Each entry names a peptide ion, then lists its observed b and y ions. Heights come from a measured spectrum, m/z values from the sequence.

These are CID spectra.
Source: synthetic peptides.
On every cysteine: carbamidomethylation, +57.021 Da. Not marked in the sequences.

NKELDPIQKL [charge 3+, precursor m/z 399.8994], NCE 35
132.102: 4 y1
186.598: 2 b3^2
243.145: 1 b2
260.197: 1 y2
299.700: 100 y5^2
300.653: 30 b5^2
349.179: 13 b6^2
357.213: 4 y6^2
372.188: 3 b3
388.255: 28 y3
405.721: 5 b7^2
469.751: 2 b8^2
485.272: 4 b4
501.340: 4 y4
533.798: 8 b9^2
542.324: 4 y9^2
598.392: 18 y5
600.299: 38 b5
697.352: 5 b6

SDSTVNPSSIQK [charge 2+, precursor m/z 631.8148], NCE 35
203.066: 1 b2
275.171: 4 y2
290.098: 2 b3
387.211: 2 y7^2
388.255: 3 y3
391.146: 3 b4
436.745: 2 y8^2
475.287: 8 y4
487.269: 1 y9^2
490.214: 24 b5
530.785: 19 y10^2
562.320: 3 y5
588.299: 2 y11^2
604.257: 24 b6
659.372: 74 y6
701.310: 1 b7
773.415: 100 y7
788.342: 3 b8
872.484: 17 y8
875.374: 1 b9
973.531: 5 y9
988.458: 4 b10
1060.563: 3 y10
1116.517: 8 b11

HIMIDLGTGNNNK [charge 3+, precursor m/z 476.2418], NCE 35
251.150: 10 b2
261.156: 2 y2
305.655: 2 b5^2
324.159: 7 y6^2
352.670: 7 y7^2
362.197: 7 b6^2
375.199: 5 y3
382.191: 7 b3
390.707: 10 b7^2
409.212: 5 y8^2
441.231: 20 b8^2
466.725: 12 y9^2
489.242: 7 y4
495.275: 10 b4
546.263: 17 y5
610.302: 100 b5
647.311: 5 y6
704.332: 5 y7
723.386: 24 b6
780.407: 5 b7

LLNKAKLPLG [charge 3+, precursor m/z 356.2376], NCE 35
227.175: 20 b2
299.700: 7 y6^2
334.726: 3 b6^2
341.218: 17 b3
420.769: 43 y8^2
439.795: 60 b8^2
469.313: 3 b4
477.311: 43 y9^2
496.337: 100 b9^2
598.392: 3 y6

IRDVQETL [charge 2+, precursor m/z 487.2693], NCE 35
233.150: 21 y2
270.192: 4 b2
306.677: 1 b5^2
362.192: 9 y3
371.198: 4 b6^2
385.219: 5 b3
421.722: 100 b7^2
430.727: 6 y7^2
612.346: 26 b5
704.346: 3 y6
741.389: 37 b6
842.437: 30 b7
860.447: 1 y7

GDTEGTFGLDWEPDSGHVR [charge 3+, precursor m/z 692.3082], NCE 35
274.187: 3 y2
278.154: 2 y5^2
384.193: 22 y7^2
403.146: 4 b4
448.715: 4 y8^2
460.167: 3 b5
468.268: 2 y4
541.754: 12 y9^2
555.300: 4 y5
561.215: 7 b6
599.268: 14 y10^2
655.810: 10 y11^2
670.327: 6 y6
684.321: 32 y12^2
708.284: 6 b7
757.855: 48 y13^2
765.305: 2 b8
767.379: 20 y7
808.379: 20 y14^2
836.889: 100 y15^2
878.389: 3 b9
896.422: 6 y8
901.411: 24 y16^2
950.903: 1 b18^2
951.935: 7 y17^2
993.416: 2 b10
1082.501: 2 y9
1179.495: 2 b11
1308.538: 2 b12

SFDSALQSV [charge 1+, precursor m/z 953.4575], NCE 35
333.177: 7 y3
350.135: 7 b3
437.167: 4 b4
446.261: 12 y4
508.204: 22 b5
517.298: 4 y5
604.330: 8 y6
621.288: 73 b6
719.357: 9 y7
749.346: 100 b7
836.378: 100 b8

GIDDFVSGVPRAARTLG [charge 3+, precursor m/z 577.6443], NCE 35
171.113: 3 b2
286.140: 3 b3
401.167: 5 b4
421.254: 34 y8^2
470.788: 9 y9^2
499.299: 27 y10^2
542.815: 39 y11^2
548.235: 15 b5
572.293: 1 b11^2
592.349: 47 y12^2
647.304: 14 b6
665.883: 30 y13^2
723.397: 35 y14^2
734.336: 8 b7
771.905: 8 b15^2
780.910: 100 y15^2
791.357: 3 b8
890.425: 9 b9

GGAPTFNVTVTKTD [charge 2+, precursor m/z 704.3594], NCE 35
235.092: 4 y2
363.187: 7 y3
464.235: 21 y4
531.256: 7 b6
563.304: 11 y5
587.317: 3 b12^2
611.819: 100 y11^2
637.841: 43 b13^2
645.299: 4 b7
647.338: 13 y12^2
664.351: 20 y6
675.849: 11 y13^2
744.367: 7 b8
763.420: 5 y7
845.415: 7 b9
877.463: 8 y8
944.484: 18 b10
1024.531: 7 y9
1045.531: 12 b11
1125.579: 2 y10
1173.626: 10 b12
1222.631: 4 y11

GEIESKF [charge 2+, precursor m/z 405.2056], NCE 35
166.086: 53 y1
187.071: 45 b2
255.632: 1 y4^2
294.181: 4 y2
300.155: 29 b3
312.174: 41 y5^2
322.666: 9 b6^2
376.695: 1 y6^2
381.213: 22 y3
429.198: 15 b4
510.256: 69 y4
516.230: 14 b5
623.340: 100 y5
644.325: 99 b6

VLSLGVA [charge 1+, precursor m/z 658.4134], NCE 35
300.192: 2 b3
359.229: 5 y4
413.276: 5 b4
446.261: 9 y5
470.297: 13 b5
569.366: 100 b6

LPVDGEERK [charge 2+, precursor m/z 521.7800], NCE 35
211.144: 8 b2
303.214: 6 y2
309.664: 3 y5^2
310.213: 4 b3
367.177: 2 y6^2
416.712: 14 y7^2
425.239: 29 b4
432.257: 7 y3
448.727: 6 b8^2
465.238: 100 y8^2
482.261: 2 b5
561.299: 2 y4
611.304: 5 b6
618.321: 36 y5
733.348: 30 y6
740.346: 4 b7
832.416: 19 y7
896.447: 3 b8
929.469: 4 y8